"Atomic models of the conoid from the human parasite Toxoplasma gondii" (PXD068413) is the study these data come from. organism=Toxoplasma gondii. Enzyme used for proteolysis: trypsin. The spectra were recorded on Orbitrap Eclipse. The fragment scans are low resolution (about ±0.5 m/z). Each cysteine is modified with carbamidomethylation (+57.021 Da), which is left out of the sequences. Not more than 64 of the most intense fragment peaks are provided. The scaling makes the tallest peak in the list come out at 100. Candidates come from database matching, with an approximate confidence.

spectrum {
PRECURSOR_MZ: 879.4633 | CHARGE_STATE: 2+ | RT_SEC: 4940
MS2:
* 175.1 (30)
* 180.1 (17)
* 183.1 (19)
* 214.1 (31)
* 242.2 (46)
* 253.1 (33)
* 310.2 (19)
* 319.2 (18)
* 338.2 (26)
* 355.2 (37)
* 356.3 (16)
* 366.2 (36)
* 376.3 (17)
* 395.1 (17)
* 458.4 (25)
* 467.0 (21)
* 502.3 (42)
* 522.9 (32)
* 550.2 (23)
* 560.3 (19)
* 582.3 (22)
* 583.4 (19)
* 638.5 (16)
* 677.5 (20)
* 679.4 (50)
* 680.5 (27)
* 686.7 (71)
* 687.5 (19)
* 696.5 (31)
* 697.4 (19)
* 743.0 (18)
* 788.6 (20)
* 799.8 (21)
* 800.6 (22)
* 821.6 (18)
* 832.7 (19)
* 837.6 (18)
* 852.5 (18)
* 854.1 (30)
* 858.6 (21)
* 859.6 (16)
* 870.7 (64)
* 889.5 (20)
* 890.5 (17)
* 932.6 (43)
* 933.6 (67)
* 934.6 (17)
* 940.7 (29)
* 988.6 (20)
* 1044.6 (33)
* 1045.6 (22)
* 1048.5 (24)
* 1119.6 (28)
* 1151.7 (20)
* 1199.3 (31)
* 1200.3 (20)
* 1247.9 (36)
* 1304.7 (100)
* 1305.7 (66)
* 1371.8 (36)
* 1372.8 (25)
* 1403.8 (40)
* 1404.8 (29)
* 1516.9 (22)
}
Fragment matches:
- y1 +R, 175.1
- y3 +GS, 319.2
- y8, 933.6
- y9 +D, 1048.5
- y10 +A, 1119.6
- y10++, 560.3
- y12 +GA, 1247.9
- y13 +G, 1304.7
- y14 +V, 1403.8
- y15 +L, 1516.9
- b2 +QI, 242.2
- b3 +L, 355.2
- y8-H2O++, 458.4
- b3-NH3, 338.2
- a2, 214.1
- precursor-H2O++, 870.7
- y8 M+1, 934.6
- y13 M+1, 1305.7
- y14 M+1, 1404.8
Candidate: QILVGGAADWSVLEGSR, near certain, 98%
Formula: C77H124N22O25
Precursor error: +0.7 ppm
Backbone bonds with an ion: 9 of 16
Organism: Toxoplasma gondii